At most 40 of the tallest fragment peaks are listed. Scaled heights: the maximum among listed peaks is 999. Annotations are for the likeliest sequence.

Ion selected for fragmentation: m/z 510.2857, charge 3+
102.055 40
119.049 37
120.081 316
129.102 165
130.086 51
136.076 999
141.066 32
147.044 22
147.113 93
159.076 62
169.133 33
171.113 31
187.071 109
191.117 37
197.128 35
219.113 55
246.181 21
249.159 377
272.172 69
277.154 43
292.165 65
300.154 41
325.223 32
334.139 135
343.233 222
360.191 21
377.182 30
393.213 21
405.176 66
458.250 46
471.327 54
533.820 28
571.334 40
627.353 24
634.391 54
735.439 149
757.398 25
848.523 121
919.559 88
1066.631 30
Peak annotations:
immonium E 102.055
immonium F 120.081
y1-H2O 129.102
y1-NH3 130.086
immonium Y 136.076
y1 147.113
internal GE-CO 159.076
internal PV-CO 169.133
internal LG 171.113
internal GE 187.071
internal FA-CO 191.117
internal PV 197.128
internal FA 219.113
y2 246.181
a2 249.159
b2 277.154
internal YK 292.165
internal LGE 300.154
y3-H2O 325.223
internal GEF 334.139
y3 343.233
internal TYK 393.213
internal GEFA 405.176
y4 471.327
y9++ 533.820
y5 634.391
y6 735.439
y7 848.523
y8 919.559
y9 1066.631
Plausible peptides:
#1 YLGEFALTYKPVK [0.99]
Modifications: none; Chemical formula: C75H113N15O19; Calculated monoisotopic mass: 1527.8337 Da; Matched intensity: 91%; Cleavages seen: 10 of 12; Protein: 40S ribosomal protein S15 (RpS15, Q7JZW2); Location: 118-130; Observed mass: 1527.835 Da

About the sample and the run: The material is from Drosophila melanogaster. Proteins were cut into peptides with trypsin. The peptide ions were fragmented by HCD; the mass spectrometer was Q Exactive.